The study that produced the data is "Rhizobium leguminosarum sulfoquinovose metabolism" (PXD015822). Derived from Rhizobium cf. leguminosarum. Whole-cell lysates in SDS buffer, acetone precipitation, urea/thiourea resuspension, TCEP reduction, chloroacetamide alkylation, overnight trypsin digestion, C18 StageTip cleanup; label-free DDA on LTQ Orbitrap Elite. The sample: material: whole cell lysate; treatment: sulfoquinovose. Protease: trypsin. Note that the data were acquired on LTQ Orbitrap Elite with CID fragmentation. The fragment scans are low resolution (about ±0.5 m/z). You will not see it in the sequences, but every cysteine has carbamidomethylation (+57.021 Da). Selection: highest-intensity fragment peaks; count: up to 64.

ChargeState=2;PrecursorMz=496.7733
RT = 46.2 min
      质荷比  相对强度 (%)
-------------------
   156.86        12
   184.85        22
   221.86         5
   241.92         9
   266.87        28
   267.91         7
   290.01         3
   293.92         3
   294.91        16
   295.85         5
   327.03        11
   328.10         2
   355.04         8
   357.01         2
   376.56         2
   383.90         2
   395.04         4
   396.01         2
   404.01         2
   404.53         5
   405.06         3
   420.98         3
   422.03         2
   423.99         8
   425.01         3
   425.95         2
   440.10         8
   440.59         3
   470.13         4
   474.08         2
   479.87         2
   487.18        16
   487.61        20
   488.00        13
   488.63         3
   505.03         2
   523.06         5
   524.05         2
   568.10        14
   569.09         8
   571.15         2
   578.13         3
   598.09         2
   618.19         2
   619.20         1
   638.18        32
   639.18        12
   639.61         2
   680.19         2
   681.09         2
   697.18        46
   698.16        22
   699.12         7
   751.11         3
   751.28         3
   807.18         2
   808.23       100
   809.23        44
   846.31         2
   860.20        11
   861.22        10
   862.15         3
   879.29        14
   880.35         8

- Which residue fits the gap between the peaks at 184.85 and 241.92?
  The gap is 57.07, which matches glycine (G), residue mass 57.02.

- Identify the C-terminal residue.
  Lysine, i.e. K.

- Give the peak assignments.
    293.92 y2+ +FK
  395.04 y3+ +T
  523.06 y4+ +Q
  638.18 y5+ +D
  751.28 y6+ +L
  808.23 y7+ +G
  404.53 y7++
  879.29 y8+ +A
  440.10 y8++
  184.85 b2+ +LA
  241.92 b3+ +G
  355.04 b4+ +L
  470.13 b5+ +D
  846.31 b8+ +QTF
  156.86 a2+
  327.03 a4+
  487.61 precursor-H2O++
  524.05 y4+ isotope
  639.18 y5+ isotope
  809.23 y7+ isotope
  880.35 y8+ isotope

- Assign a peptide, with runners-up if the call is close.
  LAGLDQTFK, very strong, 99%

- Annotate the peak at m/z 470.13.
  For m/z 470.13, the assignment is b5+: the first 5 residues (LAGLD), charge 1+.

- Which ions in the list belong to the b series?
  b2, b3, b4, b5 and b8.